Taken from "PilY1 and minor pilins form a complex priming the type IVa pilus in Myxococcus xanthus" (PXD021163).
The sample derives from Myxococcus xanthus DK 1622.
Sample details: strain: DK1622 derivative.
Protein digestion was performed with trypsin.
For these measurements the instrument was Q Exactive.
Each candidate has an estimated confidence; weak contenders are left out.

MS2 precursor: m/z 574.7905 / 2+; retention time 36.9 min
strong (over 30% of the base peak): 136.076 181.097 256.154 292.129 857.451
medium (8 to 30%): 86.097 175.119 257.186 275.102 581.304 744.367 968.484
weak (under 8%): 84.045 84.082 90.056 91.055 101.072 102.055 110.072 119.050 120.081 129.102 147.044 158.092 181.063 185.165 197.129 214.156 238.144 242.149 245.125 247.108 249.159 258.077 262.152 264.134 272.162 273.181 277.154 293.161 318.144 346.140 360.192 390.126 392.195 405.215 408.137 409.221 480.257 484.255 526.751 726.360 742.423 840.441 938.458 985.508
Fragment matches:
y1 +R: 175.119
y2 +S: 262.152
y3 +F: 409.221
y4 +A: 480.257
y5 +T: 581.304
y6 +Y: 744.367
y7 +L: 857.451
y8 +Q: 985.508
b2 +YQ: 292.129
b3 +L: 405.215
y1-NH3: 158.092
y2-NH3: 245.125
y3-NH3: 392.195
y6-H2O: 726.360
y8-NH3: 968.484
y8-H2O^2+: 484.255
b2-NH3: 275.102
a2: 264.134
QL-CO internal: 214.156
QL internal: 242.149
LY-CO internal: 249.159
LY internal: 277.154
imm Q-NH3: 84.045
imm L/I: 86.097
imm Q: 101.072
imm F: 120.081
imm Y: 136.076
Best hit: YQLYTAFSR - firm, 99%
PTMs: none
Theoretical neutral mass: 1147.5662 Da
Precursor error: +0.2 ppm
Share of listed intensity explained: 62%
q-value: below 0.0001